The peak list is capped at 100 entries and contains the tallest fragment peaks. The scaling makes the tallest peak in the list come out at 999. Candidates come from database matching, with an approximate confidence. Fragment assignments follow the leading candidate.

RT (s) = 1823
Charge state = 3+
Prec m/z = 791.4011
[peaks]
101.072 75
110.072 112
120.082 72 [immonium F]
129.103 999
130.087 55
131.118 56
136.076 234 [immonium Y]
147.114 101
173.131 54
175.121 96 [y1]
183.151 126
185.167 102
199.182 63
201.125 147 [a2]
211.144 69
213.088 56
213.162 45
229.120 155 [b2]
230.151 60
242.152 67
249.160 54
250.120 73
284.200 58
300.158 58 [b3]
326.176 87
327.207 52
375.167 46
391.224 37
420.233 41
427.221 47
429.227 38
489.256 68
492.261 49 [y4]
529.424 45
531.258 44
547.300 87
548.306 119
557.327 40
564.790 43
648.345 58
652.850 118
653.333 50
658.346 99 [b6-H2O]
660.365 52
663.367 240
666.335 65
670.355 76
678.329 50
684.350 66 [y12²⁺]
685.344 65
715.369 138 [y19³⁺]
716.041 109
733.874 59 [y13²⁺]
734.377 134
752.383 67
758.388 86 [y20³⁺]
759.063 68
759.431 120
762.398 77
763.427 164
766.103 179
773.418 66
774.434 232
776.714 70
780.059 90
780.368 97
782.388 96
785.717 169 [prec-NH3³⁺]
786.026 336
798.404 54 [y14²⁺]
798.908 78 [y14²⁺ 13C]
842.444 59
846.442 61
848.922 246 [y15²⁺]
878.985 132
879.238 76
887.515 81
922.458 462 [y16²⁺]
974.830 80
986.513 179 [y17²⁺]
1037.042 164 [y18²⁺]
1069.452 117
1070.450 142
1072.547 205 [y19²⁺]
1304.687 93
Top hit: VEATKFTEVGYVGRDVESMVR
Reliability: 90%
Not ruled out: none in contention
Calculated monoisotopic mass: 2371.1842 Da
Error: -1.1 ppm
Explained intensity: 30%
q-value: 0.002
Observed mass: 2371.181 Da

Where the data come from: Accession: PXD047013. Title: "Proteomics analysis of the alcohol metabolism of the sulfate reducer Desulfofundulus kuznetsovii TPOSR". Sample organism: Desulfofundulus sp. TPOSR. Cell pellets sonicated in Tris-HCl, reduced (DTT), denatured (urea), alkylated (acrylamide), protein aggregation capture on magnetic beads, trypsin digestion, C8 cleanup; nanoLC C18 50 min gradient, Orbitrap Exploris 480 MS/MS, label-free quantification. Conditions of this sample: strain: TPOSR (DSM 110707); genome: GCF_011393055.1; material: cells; treatment: lactate (20 mM) as electron donor; time: mid-exponential phase. Protease used: trypsin. Acquired on Orbitrap Exploris 480 with HCD.